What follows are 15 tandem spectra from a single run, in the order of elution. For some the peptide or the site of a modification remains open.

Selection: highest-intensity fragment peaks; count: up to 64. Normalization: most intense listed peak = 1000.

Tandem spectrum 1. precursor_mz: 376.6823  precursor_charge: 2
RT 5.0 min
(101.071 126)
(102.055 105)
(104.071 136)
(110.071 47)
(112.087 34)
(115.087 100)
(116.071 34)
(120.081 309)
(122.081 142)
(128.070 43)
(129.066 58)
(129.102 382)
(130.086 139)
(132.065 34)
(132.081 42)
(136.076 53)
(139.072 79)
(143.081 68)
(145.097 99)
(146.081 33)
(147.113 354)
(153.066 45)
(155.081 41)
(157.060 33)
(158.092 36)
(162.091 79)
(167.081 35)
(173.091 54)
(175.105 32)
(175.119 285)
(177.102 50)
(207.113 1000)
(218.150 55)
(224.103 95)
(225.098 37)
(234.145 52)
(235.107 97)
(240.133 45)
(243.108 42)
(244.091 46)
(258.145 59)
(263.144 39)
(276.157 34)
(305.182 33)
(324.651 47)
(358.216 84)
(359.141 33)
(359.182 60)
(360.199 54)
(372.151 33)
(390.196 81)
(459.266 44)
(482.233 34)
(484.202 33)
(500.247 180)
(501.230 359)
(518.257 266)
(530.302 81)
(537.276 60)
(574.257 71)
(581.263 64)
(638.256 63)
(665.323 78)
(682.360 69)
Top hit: SFQGDAK (75%); else something unlisted (25%)
Peak annotations: 101.07 imm. Q | 120.08 imm. F | 129.10 y1-H2O | 130.09 y1-NH3 | 147.11 y1 | 207.11 a2 | 218.15 y2 | 235.11 b2 | 244.09 GDA internal | 324.65 y6-NH3++ | 372.15 QGDA internal | 390.20 y4 | 500.25 y5-H2O | 501.23 y5-NH3 | 518.26 y5 | 665.32 y6

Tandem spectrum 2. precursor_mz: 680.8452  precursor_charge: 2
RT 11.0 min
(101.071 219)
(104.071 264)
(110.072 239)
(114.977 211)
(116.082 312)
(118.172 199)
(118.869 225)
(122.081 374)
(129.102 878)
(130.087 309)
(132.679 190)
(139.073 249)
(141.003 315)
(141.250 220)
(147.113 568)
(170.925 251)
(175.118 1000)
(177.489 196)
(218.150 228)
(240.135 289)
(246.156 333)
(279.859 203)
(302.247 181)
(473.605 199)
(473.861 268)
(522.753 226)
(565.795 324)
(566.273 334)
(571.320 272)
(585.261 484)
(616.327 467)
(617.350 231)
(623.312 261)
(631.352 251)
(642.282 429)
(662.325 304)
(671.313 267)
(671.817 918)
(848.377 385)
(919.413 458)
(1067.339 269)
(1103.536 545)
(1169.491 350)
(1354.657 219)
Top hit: KELAASGGNSAEAR (90%)
Peak annotations: 175.12 y1 | 240.14 b2-H2O | 246.16 y2 | 585.26 b13-NH3++ | 848.38 y9 | 919.41 y10 | 1103.54 y12

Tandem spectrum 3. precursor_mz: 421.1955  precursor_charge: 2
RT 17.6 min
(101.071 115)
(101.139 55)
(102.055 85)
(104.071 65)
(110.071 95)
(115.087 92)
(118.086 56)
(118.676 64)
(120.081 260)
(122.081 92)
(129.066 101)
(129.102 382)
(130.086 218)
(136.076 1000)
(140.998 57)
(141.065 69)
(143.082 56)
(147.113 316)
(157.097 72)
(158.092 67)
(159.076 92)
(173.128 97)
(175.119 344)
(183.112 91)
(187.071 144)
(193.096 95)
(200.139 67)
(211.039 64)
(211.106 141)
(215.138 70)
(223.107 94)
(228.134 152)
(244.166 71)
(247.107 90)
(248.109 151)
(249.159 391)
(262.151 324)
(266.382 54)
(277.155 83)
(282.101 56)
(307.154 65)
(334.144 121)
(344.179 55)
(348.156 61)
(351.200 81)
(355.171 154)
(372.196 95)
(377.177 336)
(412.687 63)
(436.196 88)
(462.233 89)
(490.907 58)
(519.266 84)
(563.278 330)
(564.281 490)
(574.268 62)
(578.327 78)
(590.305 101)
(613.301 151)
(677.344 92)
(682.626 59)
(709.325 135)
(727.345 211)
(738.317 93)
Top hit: not identified

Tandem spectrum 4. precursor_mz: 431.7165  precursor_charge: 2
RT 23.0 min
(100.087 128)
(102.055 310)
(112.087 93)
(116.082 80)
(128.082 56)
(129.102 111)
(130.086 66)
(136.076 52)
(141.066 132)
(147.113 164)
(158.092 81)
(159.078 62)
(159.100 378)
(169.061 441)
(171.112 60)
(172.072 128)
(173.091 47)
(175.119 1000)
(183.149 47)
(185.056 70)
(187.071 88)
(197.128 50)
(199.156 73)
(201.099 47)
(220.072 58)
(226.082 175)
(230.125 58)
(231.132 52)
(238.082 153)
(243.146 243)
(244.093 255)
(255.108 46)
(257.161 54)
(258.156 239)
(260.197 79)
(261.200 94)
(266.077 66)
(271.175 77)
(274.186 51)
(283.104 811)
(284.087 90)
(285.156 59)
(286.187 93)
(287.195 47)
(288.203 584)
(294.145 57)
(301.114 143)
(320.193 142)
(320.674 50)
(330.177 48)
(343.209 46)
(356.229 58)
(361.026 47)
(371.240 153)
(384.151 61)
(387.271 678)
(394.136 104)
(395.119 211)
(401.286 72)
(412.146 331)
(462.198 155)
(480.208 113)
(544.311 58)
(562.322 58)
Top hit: none found

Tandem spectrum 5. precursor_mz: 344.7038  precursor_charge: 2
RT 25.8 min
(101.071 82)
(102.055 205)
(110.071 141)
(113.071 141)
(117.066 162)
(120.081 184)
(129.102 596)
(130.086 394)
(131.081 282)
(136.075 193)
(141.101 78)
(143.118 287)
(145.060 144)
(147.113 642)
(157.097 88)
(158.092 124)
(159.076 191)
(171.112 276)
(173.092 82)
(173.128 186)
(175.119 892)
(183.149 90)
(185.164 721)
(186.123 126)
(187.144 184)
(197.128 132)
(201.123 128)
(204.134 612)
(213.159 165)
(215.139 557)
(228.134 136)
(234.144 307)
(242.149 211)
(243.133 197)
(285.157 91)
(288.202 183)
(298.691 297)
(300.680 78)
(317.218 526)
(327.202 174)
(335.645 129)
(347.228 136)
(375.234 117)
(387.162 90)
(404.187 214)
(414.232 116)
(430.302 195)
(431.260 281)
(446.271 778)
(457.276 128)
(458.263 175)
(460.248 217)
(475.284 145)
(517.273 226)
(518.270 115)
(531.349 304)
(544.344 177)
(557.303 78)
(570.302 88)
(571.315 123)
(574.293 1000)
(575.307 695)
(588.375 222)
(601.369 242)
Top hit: SGLNLGK (95%)
Peak annotations: 117.07 a2 | 129.10 y1-H2O | 130.09 y1-NH3 | 145.06 b2 | 147.11 y1 | 186.12 y2-H2O | 204.13 y2 | 285.16 GLN internal | 317.22 y3 | 414.23 y4-NH3 | 431.26 y4 | 544.34 y5 | 601.37 y6

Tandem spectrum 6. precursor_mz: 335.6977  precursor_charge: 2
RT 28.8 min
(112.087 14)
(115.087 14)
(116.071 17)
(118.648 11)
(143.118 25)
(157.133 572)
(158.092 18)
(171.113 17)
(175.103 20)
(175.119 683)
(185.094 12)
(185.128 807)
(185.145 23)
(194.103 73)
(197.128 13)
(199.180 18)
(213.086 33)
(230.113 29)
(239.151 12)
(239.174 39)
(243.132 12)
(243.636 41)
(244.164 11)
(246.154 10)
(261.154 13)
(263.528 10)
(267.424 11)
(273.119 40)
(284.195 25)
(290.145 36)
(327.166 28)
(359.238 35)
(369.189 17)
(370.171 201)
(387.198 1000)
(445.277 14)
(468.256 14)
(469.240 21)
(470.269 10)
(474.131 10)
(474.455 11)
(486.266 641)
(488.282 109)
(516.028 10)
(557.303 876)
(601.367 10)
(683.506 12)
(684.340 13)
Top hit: no confident match

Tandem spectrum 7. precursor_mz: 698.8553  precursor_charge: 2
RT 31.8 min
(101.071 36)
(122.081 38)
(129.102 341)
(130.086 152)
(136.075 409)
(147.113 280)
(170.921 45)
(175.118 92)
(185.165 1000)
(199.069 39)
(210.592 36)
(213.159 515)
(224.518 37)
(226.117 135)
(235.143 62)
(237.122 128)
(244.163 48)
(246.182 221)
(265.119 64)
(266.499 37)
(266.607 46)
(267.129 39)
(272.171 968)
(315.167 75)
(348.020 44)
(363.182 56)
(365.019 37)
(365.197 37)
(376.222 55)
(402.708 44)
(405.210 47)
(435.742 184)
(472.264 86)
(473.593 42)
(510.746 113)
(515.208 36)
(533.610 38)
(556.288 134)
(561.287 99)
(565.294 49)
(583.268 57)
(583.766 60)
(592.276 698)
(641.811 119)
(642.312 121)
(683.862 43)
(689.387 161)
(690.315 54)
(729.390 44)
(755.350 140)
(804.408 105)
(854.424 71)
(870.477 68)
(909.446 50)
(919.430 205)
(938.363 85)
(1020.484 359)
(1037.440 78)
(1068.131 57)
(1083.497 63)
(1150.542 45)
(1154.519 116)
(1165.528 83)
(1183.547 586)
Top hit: no reliable match

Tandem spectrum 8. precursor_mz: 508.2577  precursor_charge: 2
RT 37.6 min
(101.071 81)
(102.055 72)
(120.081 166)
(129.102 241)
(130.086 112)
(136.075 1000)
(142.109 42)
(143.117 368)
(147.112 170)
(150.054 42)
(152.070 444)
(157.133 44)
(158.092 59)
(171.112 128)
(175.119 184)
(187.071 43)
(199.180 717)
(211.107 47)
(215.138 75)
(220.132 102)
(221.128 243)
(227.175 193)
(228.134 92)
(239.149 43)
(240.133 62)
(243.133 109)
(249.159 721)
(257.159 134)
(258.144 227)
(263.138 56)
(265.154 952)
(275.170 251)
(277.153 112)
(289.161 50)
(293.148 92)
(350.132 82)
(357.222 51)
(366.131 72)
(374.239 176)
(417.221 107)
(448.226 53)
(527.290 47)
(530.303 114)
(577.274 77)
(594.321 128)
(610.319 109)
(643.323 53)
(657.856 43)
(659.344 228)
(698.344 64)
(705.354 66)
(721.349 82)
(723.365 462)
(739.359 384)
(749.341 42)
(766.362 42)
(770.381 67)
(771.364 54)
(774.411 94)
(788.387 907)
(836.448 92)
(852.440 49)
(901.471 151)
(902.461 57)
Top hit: unidentified

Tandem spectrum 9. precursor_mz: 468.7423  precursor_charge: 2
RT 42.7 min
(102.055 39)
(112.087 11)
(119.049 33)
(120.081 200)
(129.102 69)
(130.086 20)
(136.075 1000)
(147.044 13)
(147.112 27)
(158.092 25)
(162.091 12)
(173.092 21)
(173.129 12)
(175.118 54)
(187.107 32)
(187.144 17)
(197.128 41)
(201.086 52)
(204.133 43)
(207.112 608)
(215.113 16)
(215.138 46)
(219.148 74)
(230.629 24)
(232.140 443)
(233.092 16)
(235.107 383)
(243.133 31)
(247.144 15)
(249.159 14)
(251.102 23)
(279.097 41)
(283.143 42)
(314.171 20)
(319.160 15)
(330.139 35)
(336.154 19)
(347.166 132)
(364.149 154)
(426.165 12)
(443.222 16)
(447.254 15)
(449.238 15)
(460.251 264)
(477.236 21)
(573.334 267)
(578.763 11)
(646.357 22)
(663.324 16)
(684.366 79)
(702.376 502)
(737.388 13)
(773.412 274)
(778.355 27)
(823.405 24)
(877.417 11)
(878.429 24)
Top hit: SFELGAQGK (45%); else something unlisted (55%)
Peak annotations: 102.06 imm. E | 120.08 imm. F | 129.10 y1-H2O | 130.09 y1-NH3 | 147.11 y1 | 187.11 y2-NH3 | 204.13 y2 | 207.11 a2 | 215.14 EL-CO internal | 230.63 y5++ | 235.11 b2 | 243.13 EL internal | 336.15 a3 | 364.15 b3 | 443.22 y5-NH3 | 449.24 a4 | 460.25 y5 | 477.24 b4 | 573.33 y6 | 684.37 y7-H2O | 702.38 y7
Probably mixed in: VFYDVDTDKDGK, charge 3, m/z 467.89; its peaks: 247.14 b2 | 319.16 y3 | 447.25 y4 | 663.32 y6 | 778.36 y7

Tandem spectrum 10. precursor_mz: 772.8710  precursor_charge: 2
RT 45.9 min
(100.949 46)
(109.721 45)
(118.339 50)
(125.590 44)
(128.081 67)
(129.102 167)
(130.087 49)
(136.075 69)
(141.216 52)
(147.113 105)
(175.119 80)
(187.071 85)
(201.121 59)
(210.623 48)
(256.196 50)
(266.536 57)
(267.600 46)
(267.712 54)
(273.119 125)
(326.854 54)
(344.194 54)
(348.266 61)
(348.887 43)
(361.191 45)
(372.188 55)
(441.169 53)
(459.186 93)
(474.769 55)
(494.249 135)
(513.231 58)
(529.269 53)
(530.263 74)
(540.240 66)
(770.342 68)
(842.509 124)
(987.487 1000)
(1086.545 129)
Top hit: GESGGAVPFDVSHSAK (90%)
Peak annotations: 129.10 y1-H2O | 130.09 y1-NH3 | 147.11 y1 | 187.07 b2 | 201.12 y2-NH3 | 273.12 SGGA internal | 441.17 b6-H2O | 459.19 b6 | 494.25 y9++ | 529.27 y5 | 540.24 b7-H2O | 987.49 y9 | 1086.55 y10

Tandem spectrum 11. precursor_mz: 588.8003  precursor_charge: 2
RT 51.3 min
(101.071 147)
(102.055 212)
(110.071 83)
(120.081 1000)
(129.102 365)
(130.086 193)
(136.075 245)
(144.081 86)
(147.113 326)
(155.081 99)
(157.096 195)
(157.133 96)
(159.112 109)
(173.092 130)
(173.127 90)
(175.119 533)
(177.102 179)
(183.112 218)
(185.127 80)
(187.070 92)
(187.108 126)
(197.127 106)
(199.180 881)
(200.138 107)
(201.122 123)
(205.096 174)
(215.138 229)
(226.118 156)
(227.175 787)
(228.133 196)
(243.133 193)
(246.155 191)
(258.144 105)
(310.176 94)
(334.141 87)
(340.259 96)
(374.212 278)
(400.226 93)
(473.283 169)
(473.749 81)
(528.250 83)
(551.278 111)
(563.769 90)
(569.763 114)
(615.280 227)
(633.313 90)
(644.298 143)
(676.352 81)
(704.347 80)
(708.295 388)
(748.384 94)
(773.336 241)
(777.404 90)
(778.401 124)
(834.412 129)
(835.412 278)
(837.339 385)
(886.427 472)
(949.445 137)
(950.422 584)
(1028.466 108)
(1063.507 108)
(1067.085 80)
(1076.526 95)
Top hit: ILLEEDAAM[Oxidation]R (80%); else something unlisted (20%)
Peak annotations: 102.06 imm. E | 175.12 y1 | 199.18 a2 | 227.18 b2 | 340.26 b3 | 644.30 y6-CH4SO | 708.30 y6 | 773.34 y7-CH4SO | 837.34 y7 | 886.43 y8-CH4SO | 950.42 y8 | 1063.51 y9

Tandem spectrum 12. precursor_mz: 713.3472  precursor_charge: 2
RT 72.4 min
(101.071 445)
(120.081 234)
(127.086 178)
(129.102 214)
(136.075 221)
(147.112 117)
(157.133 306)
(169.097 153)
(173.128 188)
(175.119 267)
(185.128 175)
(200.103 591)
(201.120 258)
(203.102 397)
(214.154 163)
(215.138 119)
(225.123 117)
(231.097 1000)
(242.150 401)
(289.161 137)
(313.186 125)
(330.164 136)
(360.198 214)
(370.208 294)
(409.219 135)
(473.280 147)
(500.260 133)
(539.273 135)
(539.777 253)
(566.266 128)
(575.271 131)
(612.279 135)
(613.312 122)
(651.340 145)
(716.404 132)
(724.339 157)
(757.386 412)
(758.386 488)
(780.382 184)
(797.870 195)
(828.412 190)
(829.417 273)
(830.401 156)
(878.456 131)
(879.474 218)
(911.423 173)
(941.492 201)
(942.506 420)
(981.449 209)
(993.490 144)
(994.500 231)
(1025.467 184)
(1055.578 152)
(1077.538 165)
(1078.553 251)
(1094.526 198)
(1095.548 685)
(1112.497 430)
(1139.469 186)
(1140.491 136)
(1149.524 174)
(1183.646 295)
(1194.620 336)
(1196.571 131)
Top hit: none found

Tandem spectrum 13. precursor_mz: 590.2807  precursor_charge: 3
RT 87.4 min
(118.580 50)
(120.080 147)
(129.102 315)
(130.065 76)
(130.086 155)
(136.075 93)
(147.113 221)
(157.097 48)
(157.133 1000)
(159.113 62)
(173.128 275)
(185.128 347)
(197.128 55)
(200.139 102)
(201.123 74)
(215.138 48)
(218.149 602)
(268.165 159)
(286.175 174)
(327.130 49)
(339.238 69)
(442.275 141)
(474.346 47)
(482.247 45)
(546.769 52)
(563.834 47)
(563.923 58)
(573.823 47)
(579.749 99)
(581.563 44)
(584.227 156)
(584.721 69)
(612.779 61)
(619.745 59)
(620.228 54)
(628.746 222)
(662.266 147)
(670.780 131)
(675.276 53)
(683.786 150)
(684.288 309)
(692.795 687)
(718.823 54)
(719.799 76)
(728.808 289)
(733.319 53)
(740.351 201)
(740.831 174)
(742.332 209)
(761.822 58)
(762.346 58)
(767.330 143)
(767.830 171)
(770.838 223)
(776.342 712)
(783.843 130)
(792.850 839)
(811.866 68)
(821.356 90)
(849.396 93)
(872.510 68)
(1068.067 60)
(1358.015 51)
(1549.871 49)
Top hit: no reliable match

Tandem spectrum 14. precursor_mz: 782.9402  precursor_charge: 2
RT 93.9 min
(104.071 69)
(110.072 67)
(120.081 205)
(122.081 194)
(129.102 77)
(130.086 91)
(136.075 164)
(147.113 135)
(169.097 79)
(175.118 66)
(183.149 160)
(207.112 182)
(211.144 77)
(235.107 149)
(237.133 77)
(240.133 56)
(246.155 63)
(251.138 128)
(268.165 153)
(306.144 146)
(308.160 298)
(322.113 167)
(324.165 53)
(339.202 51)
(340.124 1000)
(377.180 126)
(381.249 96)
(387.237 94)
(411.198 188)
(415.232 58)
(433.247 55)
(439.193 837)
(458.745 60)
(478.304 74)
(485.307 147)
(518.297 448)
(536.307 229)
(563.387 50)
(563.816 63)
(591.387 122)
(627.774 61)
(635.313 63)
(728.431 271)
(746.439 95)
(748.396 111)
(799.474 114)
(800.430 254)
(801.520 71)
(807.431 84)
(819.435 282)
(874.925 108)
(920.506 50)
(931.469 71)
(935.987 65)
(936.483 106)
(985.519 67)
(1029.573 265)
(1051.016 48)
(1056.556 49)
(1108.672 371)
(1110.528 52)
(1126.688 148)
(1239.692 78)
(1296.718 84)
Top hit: unassigned

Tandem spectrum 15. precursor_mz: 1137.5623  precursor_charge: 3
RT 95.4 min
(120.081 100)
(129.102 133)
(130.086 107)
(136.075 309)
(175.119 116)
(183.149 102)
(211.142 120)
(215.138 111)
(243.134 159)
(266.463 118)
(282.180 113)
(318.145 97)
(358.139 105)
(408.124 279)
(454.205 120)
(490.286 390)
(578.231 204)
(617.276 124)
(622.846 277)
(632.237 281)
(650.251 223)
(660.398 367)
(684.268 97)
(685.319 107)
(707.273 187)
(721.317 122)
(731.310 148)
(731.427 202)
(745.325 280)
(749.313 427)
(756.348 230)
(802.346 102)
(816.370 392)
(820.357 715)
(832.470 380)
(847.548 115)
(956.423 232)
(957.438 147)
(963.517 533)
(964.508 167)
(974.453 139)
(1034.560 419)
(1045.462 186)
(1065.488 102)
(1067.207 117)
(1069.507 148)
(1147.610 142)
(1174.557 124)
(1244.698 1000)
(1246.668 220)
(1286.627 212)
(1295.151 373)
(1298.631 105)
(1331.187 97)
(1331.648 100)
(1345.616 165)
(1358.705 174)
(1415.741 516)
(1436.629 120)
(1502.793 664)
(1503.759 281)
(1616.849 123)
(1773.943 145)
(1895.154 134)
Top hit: no reliable match

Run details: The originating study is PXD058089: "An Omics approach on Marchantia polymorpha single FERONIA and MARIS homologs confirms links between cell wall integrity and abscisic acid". This sample is of Marchantia polymorpha origin. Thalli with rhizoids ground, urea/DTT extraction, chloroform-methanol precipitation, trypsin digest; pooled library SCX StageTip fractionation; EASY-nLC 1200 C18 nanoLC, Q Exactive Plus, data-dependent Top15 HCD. Protease for the digest: trypsin. These are HCD spectra acquired on Q Exactive Plus.